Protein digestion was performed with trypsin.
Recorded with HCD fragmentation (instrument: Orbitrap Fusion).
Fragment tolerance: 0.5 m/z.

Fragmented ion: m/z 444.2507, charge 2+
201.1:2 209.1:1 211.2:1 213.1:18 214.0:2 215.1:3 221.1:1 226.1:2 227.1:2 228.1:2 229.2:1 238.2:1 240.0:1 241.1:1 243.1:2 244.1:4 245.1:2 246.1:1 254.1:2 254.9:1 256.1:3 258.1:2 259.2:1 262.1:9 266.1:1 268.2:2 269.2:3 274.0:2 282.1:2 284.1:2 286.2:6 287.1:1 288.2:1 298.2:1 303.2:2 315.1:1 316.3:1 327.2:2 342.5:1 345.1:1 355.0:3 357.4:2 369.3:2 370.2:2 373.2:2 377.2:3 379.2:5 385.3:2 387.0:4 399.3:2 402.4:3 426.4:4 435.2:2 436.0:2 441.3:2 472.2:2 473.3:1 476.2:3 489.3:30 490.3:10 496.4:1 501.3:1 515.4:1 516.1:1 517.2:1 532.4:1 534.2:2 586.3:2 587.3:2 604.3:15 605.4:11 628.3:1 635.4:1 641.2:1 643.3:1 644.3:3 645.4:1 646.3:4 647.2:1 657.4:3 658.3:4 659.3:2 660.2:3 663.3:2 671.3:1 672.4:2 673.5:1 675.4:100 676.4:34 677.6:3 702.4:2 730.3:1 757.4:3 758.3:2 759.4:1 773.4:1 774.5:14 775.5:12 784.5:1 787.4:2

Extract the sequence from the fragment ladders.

Neutral precursor mass: 886.487 Da, from m/z 444.2507 at charge 2+.

The y ladder begins at 19.018 (water plus a proton) and is read from the C-terminus:
y2 303.2: +284.2 = a gap consistent with F + H, or H + M(+15.99), or K/Q + R
y3 402.4: +99.2 = V
y4 489.3: +86.9 = S
y5 604.3: +115.0 = D
y6 675.4: +71.1 = A
y7 774.5: +99.1 = V
What remains between the final y ion and the whole peptide (MH+)? 113.0 = L/I

b ladder as read from the N-terminus, with a proton (1.007) as the base:
b2 213.1: +212.1 = a gap consistent with D + P, or L/I + V
b ion 399.3: +186.2 = a gap consistent with W, or A + D, or E + G, or S + V

Partial sequence: LVADSV[284.2]. L stands for leucine or isoleucine, which have the same mass.

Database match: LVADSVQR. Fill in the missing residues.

284.2 Da is QR, whose residues add up to 284.160.
Calculated mass 886.487 Da; observed 886.487 Da.

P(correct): 99%
Peaks accounted for:
mz,ion
213.1,b2
256.1,a3
286.2,y2-NH3
303.2,y2
399.3,b4
402.4,y3
489.3,y4
490.3,y4 13C
587.3,y5-NH3
604.3,y5
657.4,y6-H2O
658.3,y6-NH3
675.4,y6
676.4,y6 13C
757.4,y7-NH3
758.3,y7-NH3 13C
774.5,y7